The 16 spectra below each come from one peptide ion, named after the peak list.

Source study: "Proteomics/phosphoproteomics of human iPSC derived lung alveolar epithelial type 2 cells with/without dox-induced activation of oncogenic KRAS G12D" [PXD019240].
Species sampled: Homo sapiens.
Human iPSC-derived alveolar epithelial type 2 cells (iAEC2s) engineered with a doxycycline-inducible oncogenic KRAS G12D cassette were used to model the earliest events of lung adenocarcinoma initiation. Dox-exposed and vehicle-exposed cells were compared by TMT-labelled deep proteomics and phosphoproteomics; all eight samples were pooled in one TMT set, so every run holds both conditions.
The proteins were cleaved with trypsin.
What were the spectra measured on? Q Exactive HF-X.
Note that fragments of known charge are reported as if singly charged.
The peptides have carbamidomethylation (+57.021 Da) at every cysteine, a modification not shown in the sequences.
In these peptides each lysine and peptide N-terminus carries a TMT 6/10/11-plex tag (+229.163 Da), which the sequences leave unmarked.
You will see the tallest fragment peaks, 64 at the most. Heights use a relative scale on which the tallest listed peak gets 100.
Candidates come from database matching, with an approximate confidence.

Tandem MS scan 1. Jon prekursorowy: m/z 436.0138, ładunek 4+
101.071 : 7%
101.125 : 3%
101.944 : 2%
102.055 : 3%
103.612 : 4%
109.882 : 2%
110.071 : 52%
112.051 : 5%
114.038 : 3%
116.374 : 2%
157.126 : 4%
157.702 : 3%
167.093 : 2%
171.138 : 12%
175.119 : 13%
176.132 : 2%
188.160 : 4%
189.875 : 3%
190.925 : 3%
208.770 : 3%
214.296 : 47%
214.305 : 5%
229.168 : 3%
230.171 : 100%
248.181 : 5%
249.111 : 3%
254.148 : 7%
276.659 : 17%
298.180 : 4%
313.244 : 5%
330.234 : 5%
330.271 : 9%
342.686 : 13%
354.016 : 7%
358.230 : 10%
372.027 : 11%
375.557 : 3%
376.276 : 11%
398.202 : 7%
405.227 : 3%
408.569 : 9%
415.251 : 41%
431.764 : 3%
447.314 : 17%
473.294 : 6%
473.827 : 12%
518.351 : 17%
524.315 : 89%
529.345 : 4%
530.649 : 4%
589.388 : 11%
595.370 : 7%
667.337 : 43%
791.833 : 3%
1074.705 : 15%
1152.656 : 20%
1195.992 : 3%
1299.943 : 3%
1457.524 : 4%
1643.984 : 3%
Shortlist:
- QGHDQKAAAK (confidence 0.99)
Error: +0.6 ppm | Taxon: Homo sapiens
Annotated peaks:
mz,ion
376.276,y1
447.314,y2
518.351,y3
589.388,y4
473.827,y5(2+)
1074.705,y6
595.370,y7(2+)
358.230,b1
415.251,b2
276.659,b3(2+)
667.337,b4
398.202,b5(2+)
1152.656,b6
408.569,b7(3+)
529.345,y6-NH3(2+)
330.234,a1
524.315,a3
101.071,immonium Q
110.071,immonium H
230.171,cleaved tag

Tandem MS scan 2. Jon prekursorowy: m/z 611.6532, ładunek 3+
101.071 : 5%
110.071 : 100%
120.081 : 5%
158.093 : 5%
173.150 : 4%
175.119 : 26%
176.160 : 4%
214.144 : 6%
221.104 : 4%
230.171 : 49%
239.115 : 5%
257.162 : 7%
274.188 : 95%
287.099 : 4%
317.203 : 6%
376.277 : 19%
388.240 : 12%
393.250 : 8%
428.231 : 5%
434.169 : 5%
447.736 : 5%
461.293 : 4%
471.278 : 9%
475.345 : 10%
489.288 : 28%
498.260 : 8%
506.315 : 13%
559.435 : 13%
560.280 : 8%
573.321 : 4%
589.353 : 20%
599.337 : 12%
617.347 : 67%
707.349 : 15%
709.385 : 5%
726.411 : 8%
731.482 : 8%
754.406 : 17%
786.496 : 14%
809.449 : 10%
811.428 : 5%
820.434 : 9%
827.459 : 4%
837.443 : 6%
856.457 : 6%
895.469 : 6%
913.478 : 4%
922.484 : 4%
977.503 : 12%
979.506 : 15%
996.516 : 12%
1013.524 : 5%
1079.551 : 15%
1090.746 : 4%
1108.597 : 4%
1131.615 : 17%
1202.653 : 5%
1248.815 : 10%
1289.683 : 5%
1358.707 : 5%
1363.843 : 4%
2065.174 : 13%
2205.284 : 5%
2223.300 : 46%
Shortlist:
- SATQHTGTLFGNDVR (confidence 0.99)
Error: -0.1 ppm | Taxon: Homo sapiens
Annotated peaks:
mz,ion
175.119,y1
274.188,y2
560.280,y5
707.349,y6
820.434,y7
1079.551,y10
317.203,b1
388.240,b2
489.288,b3
617.347,b4
754.406,b5
428.231,b6(2+)
1013.524,b8
158.093,y1-NH3
257.162,y2-NH3
471.278,b3-H2O
599.337,b4-H2O
837.443,b6-H2O
447.736,b7-H2O(2+)
498.260,b8-H2O(2+)
1108.597,b9-H2O
461.293,a3
589.353,a4
726.411,a5
221.104,HT-H2O internal
239.115,HT internal
287.099,GND internal
434.169,FGND internal
101.071,immonium Q
110.071,immonium H
120.081,immonium F
230.171,cleaved tag

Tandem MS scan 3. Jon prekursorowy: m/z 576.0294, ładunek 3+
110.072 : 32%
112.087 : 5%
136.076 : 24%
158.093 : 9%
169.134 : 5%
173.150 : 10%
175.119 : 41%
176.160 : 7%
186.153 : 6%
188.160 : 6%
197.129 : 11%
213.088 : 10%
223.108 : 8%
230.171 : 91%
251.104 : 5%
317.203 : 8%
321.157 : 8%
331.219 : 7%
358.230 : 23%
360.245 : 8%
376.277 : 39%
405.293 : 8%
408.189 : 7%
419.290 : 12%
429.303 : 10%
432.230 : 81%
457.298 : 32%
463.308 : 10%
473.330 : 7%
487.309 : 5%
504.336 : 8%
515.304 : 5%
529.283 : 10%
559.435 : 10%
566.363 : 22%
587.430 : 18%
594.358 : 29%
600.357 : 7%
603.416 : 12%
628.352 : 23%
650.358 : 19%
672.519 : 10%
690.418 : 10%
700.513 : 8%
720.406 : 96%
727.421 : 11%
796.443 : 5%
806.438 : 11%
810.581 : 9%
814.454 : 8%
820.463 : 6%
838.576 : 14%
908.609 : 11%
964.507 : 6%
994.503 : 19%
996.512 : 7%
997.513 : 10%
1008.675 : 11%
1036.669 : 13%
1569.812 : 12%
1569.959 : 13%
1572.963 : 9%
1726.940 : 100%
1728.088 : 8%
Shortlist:
- KIHAQWQK (confidence 0.99)
Error: +0.3 ppm | Taxon: Homo sapiens
Annotated peaks:
mz,ion
376.277,y1
504.336,y2
690.418,y3
587.430,b1
700.513,b2
419.290,b3(2+)
908.609,b4
1036.669,b5
487.309,y2-NH3
559.435,a1
672.519,a2
1008.675,a5
110.072,immonium H
230.171,cleaved tag

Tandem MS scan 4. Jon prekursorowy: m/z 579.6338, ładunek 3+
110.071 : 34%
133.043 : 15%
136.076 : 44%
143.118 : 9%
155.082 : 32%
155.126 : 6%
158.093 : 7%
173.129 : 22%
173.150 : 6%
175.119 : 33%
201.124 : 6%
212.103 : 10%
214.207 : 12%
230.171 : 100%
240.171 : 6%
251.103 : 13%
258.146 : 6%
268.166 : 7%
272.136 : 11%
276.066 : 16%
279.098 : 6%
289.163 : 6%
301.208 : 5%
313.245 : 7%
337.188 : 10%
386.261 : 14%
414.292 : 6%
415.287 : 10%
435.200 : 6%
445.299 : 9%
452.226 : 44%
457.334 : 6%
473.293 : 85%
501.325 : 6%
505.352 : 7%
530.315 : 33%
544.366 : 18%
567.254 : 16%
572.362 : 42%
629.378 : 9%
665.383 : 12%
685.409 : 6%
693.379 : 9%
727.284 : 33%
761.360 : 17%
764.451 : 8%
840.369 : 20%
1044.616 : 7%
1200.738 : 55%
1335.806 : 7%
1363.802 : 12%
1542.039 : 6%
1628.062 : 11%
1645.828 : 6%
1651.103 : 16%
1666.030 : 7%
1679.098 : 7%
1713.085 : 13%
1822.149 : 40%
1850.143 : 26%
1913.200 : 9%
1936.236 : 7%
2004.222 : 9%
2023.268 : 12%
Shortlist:
- AISTTCIPNYPDR (confidence 0.90)
Error: +1.7 ppm | Taxon: Homo sapiens
Annotated peaks:
mz,ion
175.119,y1
761.360,y6
301.208,b1
414.292,b2
501.325,b3
158.093,y1-NH3
272.136,y2-H2O
685.409,b5-H2O
133.043,immonium C(cam)
136.076,immonium Y
230.171,cleaved tag

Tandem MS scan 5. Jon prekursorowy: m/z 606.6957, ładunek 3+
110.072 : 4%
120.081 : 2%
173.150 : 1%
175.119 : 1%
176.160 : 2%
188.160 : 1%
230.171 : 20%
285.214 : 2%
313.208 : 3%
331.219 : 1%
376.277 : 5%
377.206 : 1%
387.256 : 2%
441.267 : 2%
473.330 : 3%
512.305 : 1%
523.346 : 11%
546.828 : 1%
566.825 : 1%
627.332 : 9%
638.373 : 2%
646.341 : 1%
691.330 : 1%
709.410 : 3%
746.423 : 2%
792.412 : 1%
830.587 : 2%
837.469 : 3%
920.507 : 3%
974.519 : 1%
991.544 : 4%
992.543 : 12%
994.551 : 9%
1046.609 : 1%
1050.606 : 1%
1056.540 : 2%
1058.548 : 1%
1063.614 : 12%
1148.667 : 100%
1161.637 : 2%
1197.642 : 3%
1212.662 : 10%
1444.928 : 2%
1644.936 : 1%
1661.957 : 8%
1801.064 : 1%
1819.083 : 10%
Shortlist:
- TWEVENPKK (confidence 0.90)
Error: -0.2 ppm | Taxon: Homo sapiens
Annotated peaks:
mz,ion
376.277,y1
830.587,y3
331.219,b1
646.341,b3
230.171,cleaved tag

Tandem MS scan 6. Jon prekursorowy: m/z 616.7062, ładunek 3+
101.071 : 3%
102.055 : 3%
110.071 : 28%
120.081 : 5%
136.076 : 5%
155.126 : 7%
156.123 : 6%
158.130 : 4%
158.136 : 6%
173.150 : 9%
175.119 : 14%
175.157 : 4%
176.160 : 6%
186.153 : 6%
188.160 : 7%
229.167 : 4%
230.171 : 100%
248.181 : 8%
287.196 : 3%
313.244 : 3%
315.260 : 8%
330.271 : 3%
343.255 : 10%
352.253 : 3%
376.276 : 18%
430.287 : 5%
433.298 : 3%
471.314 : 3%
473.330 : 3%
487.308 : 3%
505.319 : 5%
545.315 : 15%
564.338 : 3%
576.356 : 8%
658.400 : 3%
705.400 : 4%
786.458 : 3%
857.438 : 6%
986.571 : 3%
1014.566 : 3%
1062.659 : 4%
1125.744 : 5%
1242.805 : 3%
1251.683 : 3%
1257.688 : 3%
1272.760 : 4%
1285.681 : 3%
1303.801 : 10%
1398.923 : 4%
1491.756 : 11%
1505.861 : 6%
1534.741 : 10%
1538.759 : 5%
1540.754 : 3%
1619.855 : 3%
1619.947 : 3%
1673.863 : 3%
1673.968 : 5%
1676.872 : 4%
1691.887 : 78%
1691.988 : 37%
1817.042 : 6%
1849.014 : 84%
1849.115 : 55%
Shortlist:
- LSDLQKEAEK (confidence 0.90)
Error: -0.3 ppm | Taxon: Homo sapiens
Annotated peaks:
mz,ion
376.276,y1
505.319,y2
576.356,y3
705.400,y4
1062.659,y5
1303.801,y7
1505.861,y9
343.255,b1
430.287,b2
545.315,b3
658.400,b4
786.458,b5
1272.760,b7
487.308,y2-H2O
315.260,a1
101.071,immonium Q
102.055,immonium E
230.171,cleaved tag

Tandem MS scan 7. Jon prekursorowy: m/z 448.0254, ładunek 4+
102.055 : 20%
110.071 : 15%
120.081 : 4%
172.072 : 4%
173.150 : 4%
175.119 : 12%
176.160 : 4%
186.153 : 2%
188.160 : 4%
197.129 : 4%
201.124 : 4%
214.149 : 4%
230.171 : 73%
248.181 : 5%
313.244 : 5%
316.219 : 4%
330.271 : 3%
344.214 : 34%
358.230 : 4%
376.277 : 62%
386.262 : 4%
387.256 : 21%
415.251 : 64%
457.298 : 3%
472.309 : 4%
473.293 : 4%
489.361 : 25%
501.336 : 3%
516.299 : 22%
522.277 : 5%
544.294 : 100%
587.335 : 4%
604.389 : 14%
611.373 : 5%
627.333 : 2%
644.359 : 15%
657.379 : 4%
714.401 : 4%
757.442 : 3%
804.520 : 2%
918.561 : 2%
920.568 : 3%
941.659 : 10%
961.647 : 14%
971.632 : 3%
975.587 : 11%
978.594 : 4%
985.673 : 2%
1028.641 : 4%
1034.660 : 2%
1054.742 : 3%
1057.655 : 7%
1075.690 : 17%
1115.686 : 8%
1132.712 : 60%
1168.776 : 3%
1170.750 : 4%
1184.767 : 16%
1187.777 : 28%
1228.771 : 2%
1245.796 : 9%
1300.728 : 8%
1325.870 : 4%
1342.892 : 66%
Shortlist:
- NAEIGNKDIK (confidence 0.99)
Error: +0.6 ppm | Taxon: Homo sapiens
Annotated peaks:
mz,ion
376.277,y1
489.361,y2
604.389,y3
961.647,y4
1075.690,y5
1132.712,y6
1245.796,y7
344.214,b1
415.251,b2
544.294,b3
657.379,b4
714.401,b5
1300.728,b8
1115.686,y6-NH3
1228.771,y7-NH3
316.219,a1
387.256,a2
516.299,a3
172.072,GN internal
472.309,NK internal
473.293,KD internal
587.335,NKD internal
644.359,GNKD internal
102.055,immonium E
230.171,cleaved tag

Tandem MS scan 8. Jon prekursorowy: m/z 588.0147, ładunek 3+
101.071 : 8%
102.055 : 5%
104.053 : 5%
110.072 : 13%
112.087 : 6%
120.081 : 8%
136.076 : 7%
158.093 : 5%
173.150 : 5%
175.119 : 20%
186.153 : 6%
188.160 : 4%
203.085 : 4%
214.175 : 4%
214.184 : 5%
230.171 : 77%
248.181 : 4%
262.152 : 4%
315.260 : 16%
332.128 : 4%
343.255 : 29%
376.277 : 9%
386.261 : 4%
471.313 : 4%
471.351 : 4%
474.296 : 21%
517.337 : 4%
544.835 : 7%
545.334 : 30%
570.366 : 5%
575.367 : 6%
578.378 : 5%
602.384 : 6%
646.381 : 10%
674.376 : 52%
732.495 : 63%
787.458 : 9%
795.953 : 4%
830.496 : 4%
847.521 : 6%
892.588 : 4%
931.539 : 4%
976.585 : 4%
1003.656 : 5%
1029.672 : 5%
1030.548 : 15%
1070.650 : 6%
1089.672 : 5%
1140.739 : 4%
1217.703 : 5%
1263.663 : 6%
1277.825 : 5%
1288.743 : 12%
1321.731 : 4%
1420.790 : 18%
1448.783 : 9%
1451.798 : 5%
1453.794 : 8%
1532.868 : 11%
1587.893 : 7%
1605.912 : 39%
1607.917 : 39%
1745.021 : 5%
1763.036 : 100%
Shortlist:
- LMAEIQDLKSR (confidence 0.99)
Error: -0.1 ppm | Taxon: Homo sapiens
Annotated peaks:
mz,ion
175.119,y1
262.152,y2
732.495,y4
847.521,y5
544.835,y7(2+)
1217.703,y8
1288.743,y9
343.255,b1
474.296,b2
545.334,b3
674.376,b4
787.458,b5
1030.548,b7
158.093,y1-NH3
602.384,y3-NH3
830.496,y5-NH3
1070.650,y7-H2O
315.260,a1
517.337,a3
646.381,a4
203.085,MA internal
332.128,MAE internal
471.351,LK internal
101.071,immonium Q
102.055,immonium E
104.053,immonium M
112.087,immonium R-NH3
230.171,cleaved tag

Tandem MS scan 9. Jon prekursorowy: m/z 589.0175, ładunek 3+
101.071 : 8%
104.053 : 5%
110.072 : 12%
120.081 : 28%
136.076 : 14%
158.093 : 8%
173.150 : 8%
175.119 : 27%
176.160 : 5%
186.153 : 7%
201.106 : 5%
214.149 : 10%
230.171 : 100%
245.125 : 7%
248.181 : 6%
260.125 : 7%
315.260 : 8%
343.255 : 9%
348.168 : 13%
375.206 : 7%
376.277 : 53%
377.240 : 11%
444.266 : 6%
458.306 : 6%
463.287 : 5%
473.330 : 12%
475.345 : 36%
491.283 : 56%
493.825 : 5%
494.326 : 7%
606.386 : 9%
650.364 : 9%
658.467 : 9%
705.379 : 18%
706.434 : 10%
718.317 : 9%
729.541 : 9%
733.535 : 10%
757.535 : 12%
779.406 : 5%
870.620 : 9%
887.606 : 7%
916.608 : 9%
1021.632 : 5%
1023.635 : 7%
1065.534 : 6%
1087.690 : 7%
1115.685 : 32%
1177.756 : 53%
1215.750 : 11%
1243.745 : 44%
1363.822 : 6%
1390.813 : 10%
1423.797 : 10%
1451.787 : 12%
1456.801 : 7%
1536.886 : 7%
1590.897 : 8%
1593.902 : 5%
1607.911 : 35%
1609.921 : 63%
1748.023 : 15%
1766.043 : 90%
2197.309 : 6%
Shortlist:
- LKNTAEQFLSR (confidence 0.99)
Error: +0.4 ppm | Taxon: Homo sapiens
Annotated peaks:
mz,ion
175.119,y1
650.364,y5
779.406,y6
1065.534,y9
343.255,b1
458.306,b4(2+)
493.825,b5(2+)
1115.685,b6
1243.745,b7
1390.813,b8
158.093,y1-NH3
245.125,y2-NH3
315.260,a1
1087.690,a6
1215.750,a7
101.071,immonium Q
120.081,immonium F
230.171,cleaved tag

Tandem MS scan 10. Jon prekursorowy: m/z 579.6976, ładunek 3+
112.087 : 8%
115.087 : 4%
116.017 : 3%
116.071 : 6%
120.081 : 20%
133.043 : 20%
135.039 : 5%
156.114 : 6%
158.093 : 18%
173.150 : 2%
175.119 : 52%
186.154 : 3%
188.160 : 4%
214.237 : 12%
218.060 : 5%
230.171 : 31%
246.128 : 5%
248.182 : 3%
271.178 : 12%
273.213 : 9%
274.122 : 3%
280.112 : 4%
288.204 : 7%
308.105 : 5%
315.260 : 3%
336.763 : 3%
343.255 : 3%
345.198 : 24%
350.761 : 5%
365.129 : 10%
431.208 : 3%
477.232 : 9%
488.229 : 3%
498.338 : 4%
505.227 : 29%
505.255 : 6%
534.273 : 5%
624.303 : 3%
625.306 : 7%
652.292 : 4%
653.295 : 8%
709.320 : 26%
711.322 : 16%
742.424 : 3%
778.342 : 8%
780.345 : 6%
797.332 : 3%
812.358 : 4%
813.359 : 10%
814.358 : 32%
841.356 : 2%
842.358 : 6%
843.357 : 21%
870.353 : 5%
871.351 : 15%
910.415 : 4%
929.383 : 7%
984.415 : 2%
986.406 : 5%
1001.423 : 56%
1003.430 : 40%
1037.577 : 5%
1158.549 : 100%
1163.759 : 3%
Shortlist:
- IKPPTPAVSNVR (confidence 0.90)
Error: -0.3 ppm | Taxon: Homo sapiens
Annotated peaks:
mz,ion
175.119,y1
742.424,y7
1037.577,y10
343.255,b1
350.761,b2(2+)
498.338,b5(2+)
1163.759,b7
158.093,y1-NH3
315.260,a1
112.087,immonium R-NH3
230.171,cleaved tag

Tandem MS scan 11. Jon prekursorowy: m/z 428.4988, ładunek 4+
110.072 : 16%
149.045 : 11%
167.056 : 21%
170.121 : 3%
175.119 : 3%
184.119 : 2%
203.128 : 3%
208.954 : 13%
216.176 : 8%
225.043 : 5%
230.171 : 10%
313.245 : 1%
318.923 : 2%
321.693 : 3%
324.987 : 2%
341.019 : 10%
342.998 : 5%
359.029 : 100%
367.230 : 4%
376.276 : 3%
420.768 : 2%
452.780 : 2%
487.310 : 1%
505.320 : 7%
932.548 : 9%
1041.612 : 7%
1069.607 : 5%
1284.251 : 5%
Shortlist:
- SKEEHHEK (confidence 0.99)
Error: -0.5 ppm | Taxon: Homo sapiens
Annotated peaks:
mz,ion
376.276,y1
505.320,y2
321.693,y3(2+)
932.548,b4
1069.607,b5
487.310,y2-H2O
1041.612,a5
110.072,immonium H
230.171,cleaved tag

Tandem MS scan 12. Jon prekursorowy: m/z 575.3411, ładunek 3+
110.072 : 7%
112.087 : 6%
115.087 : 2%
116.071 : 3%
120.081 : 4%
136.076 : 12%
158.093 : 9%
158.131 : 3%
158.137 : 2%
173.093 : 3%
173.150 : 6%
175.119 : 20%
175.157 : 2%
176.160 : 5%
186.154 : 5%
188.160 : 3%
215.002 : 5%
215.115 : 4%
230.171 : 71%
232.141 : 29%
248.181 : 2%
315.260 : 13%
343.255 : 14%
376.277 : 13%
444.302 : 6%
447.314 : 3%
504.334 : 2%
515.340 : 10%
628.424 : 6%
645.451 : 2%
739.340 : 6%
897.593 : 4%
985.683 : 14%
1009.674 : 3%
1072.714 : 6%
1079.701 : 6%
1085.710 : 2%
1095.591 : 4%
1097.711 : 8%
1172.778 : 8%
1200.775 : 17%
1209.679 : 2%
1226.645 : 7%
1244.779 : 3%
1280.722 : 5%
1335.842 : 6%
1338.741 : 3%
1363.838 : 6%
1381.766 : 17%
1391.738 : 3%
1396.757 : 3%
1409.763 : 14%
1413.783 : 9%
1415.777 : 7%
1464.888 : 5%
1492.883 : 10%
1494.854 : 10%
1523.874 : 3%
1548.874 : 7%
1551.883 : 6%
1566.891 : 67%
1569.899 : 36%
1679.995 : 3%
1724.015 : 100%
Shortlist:
- ITALKSQYEGR (confidence 0.99)
Error: -1.1 ppm | Taxon: Homo sapiens
Annotated peaks:
mz,ion
175.119,y1
232.141,y2
739.340,y6
1209.679,y8
1280.722,y9
1381.766,y10
343.255,b1
444.302,b2
515.340,b3
628.424,b4
985.683,b5
1072.714,b6
1200.775,b7
1363.838,b8
1492.883,b9
158.093,y1-NH3
215.115,y2-NH3
315.260,a1
1172.778,a7
1335.842,a8
1464.888,a9
1724.015,p
112.087,immonium R-NH3
136.076,immonium Y
230.171,cleaved tag

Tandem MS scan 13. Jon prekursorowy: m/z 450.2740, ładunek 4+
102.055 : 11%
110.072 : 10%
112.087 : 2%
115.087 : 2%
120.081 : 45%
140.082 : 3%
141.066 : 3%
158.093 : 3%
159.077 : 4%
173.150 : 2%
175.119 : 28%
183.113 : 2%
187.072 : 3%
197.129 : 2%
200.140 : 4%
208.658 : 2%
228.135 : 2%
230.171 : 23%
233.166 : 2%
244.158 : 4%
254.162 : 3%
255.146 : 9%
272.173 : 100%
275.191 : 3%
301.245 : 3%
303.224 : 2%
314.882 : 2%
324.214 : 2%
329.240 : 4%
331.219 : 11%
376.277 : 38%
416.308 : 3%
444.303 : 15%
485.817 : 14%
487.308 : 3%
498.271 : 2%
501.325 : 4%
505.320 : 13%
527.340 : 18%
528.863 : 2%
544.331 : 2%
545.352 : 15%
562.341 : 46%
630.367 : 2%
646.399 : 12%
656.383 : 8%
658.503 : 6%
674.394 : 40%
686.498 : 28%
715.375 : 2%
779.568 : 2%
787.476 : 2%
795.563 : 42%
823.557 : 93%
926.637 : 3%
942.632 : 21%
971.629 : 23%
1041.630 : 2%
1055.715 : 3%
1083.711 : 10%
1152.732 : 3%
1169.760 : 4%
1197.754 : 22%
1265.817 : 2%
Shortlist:
- VKHFLNITDPR (confidence 0.99)
Error: +0.1 ppm | Taxon: Homo sapiens
Annotated peaks:
mz,ion
175.119,y1
272.173,y2
715.375,y6
329.240,b1
686.498,b2
823.557,b3
275.191,b3(3+)
485.817,b4(2+)
324.214,b4(3+)
1083.711,b5
1197.754,b6
158.093,y1-NH3
254.162,y2-H2O
255.146,y2-NH3
301.245,a1
658.503,a2
795.563,a3
1055.715,a5
1169.760,a6
200.140,LN-CO internal
228.135,LN internal
110.072,immonium H
112.087,immonium R-NH3
120.081,immonium F
230.171,cleaved tag

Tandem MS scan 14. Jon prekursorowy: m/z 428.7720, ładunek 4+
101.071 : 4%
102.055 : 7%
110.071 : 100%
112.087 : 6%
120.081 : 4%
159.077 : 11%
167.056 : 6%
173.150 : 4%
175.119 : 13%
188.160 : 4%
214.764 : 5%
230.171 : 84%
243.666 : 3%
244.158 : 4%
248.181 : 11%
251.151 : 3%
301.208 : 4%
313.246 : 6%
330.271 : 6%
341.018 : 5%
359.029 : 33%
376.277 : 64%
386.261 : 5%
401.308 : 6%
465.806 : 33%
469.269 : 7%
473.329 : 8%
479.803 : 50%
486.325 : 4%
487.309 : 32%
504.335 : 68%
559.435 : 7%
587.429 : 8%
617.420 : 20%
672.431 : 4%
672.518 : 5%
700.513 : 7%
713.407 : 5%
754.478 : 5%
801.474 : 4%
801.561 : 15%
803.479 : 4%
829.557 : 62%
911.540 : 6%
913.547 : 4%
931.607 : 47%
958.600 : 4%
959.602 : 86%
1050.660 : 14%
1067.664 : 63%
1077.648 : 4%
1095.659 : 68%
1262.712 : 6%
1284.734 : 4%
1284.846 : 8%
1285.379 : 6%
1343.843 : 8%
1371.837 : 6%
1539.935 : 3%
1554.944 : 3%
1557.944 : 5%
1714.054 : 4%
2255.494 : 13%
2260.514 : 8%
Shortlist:
- KLEEHLQK (confidence 0.99)
Error: -0.7 ppm | Taxon: Homo sapiens
Annotated peaks:
mz,ion
376.277,y1
504.335,y2
617.420,y3
754.478,y4
587.429,b1
700.513,b2
829.557,b3
958.600,b4
479.803,b4(2+)
1095.659,b5
486.325,y2-H2O
487.309,y2-NH3
244.158,y2-NH3(2+)
1077.648,b5-H2O
559.435,a1
672.518,a2
801.561,a3
1067.664,a5
251.151,HL internal
101.071,immonium Q
102.055,immonium E
110.071,immonium H
230.171,cleaved tag

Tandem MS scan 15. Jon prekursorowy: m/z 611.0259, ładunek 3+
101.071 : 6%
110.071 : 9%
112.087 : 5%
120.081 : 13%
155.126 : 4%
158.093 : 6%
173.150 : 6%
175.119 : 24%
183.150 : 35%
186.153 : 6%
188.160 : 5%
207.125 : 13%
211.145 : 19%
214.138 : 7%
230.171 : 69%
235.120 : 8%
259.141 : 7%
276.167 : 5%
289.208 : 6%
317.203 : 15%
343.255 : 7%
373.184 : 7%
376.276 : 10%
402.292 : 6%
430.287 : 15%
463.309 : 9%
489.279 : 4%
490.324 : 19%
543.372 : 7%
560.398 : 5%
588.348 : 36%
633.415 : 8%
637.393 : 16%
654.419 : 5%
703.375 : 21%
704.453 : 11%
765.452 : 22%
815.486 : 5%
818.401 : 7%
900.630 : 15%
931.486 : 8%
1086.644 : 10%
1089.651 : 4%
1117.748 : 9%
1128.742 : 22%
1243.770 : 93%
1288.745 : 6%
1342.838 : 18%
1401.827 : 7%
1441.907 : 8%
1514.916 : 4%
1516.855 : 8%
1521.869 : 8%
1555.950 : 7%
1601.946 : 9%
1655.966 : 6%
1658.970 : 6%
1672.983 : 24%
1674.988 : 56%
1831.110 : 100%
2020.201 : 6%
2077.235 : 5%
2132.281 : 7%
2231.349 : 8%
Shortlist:
- LFFQPHQAGLSK (confidence 0.90)
Error: +0.0 ppm | Taxon: Homo sapiens
Annotated peaks:
mz,ion
376.276,y1
463.309,y2
633.415,y4
704.453,y5
343.255,b1
490.324,b2
637.393,b3
765.452,b4
815.486,y6-NH3
101.071,immonium Q
110.071,immonium H
120.081,immonium F
230.171,cleaved tag

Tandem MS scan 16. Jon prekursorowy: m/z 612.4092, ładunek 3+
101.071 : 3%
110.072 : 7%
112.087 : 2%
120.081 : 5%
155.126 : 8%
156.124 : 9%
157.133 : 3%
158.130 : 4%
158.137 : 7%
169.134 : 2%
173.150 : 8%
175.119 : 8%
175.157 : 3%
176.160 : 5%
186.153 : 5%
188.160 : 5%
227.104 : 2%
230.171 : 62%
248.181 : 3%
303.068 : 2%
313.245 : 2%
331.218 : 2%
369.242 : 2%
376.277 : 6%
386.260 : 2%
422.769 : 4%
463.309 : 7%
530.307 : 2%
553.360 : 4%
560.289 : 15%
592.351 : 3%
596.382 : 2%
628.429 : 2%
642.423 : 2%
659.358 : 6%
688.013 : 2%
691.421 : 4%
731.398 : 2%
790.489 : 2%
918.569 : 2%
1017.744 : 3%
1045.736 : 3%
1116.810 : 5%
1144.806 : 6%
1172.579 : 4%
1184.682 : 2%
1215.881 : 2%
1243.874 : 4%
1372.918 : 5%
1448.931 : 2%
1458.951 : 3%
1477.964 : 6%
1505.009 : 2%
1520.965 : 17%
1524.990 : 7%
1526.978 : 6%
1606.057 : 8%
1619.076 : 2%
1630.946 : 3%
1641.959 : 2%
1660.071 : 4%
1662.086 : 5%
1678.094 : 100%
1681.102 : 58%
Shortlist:
- TKKVVESK (confidence 0.90)
Error: -0.3 ppm | Taxon: Homo sapiens
Annotated peaks:
mz,ion
376.277,y1
463.309,y2
592.351,y3
691.421,y4
790.489,y5
1505.009,y7
331.218,b1
1045.736,b3
1144.806,b4
1243.874,b5
1372.918,b6
1017.744,a3
1116.810,a4
1215.881,a5
230.171,cleaved tag